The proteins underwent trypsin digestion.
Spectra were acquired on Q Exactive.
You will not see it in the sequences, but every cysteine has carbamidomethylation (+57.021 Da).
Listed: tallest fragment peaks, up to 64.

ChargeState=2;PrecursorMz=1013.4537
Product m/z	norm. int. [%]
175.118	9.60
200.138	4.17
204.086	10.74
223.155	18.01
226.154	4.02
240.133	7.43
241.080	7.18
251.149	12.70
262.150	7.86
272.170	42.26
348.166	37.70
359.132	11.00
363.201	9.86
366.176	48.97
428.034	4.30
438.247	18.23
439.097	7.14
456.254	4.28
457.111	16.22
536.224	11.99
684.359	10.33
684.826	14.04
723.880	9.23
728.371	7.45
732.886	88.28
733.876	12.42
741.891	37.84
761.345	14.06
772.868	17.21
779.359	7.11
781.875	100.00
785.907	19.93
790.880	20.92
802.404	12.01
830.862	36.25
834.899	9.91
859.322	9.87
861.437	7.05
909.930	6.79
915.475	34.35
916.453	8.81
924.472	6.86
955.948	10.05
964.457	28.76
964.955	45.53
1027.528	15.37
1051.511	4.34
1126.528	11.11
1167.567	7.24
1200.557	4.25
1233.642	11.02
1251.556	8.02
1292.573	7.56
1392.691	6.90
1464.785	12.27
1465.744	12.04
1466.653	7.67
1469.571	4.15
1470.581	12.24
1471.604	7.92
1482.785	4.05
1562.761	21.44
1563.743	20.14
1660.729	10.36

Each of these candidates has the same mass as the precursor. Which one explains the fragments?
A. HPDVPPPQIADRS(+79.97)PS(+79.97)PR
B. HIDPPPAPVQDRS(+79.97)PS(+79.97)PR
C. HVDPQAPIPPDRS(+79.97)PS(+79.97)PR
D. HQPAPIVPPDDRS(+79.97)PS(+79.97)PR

B, that is, HIDPPPAPVQDRS(+79.97)PS(+79.97)PR. The counts of b and y ions that match are 5 for A, 10 for B, 5 for C and 5 for D.

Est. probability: 0.99
Peak labels:
ion	m/z
y1	175.118
a2	223.155
b2	251.149
y2	272.170
b3-18	348.166
internal PPPA	363.201
b3	366.176
y4-98	438.247
y4	536.224
y12-98^2+	684.826
b7	728.371
y6-98	761.345
y14-98^2+	781.875
y14^2+	830.862
y6	859.322
parent-98^2+	964.457
parent-98^2+ isotope	964.955
b11	1167.567
y10-98	1200.557
b13-98	1392.691
y14-98	1562.761
y14	1660.729